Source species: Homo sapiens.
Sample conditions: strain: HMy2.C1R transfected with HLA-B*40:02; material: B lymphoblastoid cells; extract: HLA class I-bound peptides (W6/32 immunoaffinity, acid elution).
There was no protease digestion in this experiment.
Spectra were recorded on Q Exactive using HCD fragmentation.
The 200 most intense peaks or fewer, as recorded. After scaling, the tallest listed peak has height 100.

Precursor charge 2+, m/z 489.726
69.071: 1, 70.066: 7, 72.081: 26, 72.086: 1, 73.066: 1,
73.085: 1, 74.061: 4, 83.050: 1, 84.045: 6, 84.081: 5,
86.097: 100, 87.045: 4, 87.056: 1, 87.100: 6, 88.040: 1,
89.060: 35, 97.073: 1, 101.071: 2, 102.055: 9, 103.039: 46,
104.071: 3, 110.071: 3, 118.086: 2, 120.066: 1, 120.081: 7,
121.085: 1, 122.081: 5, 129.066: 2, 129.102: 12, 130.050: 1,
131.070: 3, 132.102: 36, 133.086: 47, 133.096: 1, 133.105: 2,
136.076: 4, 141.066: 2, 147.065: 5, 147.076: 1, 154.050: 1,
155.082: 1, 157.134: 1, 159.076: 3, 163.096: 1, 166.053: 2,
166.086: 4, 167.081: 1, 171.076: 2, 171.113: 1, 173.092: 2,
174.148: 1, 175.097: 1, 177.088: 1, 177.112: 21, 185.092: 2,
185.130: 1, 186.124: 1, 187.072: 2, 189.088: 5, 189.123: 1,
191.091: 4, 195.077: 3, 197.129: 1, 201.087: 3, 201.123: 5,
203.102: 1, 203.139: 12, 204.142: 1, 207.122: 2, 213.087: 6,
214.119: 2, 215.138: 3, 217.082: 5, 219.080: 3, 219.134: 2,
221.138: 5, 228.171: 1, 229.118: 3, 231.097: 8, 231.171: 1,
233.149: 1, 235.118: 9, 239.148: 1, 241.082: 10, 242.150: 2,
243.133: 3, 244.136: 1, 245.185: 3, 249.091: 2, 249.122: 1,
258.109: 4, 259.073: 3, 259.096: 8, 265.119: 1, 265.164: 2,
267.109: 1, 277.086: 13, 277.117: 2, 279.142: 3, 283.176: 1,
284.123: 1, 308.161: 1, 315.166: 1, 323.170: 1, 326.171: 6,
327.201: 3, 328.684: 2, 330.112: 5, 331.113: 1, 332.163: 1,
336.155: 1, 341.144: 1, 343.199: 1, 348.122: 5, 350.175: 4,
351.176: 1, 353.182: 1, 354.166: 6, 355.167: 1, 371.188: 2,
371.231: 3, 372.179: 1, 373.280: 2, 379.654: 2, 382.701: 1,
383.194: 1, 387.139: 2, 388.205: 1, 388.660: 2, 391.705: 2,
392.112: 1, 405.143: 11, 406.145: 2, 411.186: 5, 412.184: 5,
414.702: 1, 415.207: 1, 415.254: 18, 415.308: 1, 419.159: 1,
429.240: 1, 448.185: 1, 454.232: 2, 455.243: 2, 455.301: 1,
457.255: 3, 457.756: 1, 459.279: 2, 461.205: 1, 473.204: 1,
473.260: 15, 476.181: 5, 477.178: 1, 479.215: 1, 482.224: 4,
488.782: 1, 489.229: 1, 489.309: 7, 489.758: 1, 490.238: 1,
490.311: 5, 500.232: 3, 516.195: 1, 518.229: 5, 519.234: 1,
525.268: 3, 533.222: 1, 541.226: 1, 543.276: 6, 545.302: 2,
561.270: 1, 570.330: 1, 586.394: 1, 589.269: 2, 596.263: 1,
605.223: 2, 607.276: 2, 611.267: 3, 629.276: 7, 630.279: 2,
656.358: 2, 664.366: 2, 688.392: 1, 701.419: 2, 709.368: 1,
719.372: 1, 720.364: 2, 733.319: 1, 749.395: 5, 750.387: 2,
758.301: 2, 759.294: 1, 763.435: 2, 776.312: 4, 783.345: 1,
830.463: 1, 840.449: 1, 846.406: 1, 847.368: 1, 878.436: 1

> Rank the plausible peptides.
EEIGAEM(+15.99)AL
Est. probability: 99%
Also possible: none close

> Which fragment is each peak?
| m/z | ion |
|---|---|
| 86.097 | imm. L/I |
| 132.102 | y1 |
| 203.139 | y2 |
| 405.143 | internal GAEM(+15.99) |
| 241.082 | b2-H2O |
| 102.055 | a1 |
| 259.096 | b2 |
| 231.097 | a2 |
| 629.276 | b6 |
| 354.166 | b3-H2O |
| 87.100 | imm. L/I 13C |
| 84.045 | imm. E-H2O |
| 543.276 | y6-CH4SO |
| 411.186 | b4-H2O |
| 330.112 | internal AEM(+15.99)-H2O |
| 348.122 | internal AEM(+15.99) |
| 350.175 | y3 |
| 258.109 | internal GAE |
| 776.312 | b7 |
| 482.224 | b5-H2O |
| 611.267 | b6-H2O |
| 500.232 | b5 |
| 242.150 | internal IGA |
| 589.269 | y6-H2O |
| 133.105 | y1 13C |
| 656.358 | y7-CH4SO |
| 607.276 | y6 |
| 758.301 | b7-H2O |
| 406.145 | internal GAEM(+15.99) 13C |
| 630.279 | b6 13C |
| 720.364 | y7 |
| 372.179 | b3 |
| 419.159 | internal AEM(+15.99)A |
| 355.167 | b3-H2O 13C |
| 332.163 | y3-H2O |
| 204.142 | y2 13C |
| 479.215 | y4 |
| 331.113 | internal AEM(+15.99)-H2O 13C |
| 185.130 | y2-H2O |
| 351.176 | y3 13C |
| 461.205 | y4-H2O |

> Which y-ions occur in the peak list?
y1, y2, y3, y4, y6 and y7.

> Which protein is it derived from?
26S proteasome non-ATPase regulatory subunit 2 (PSMD2, Q13200), residues 664 to 672.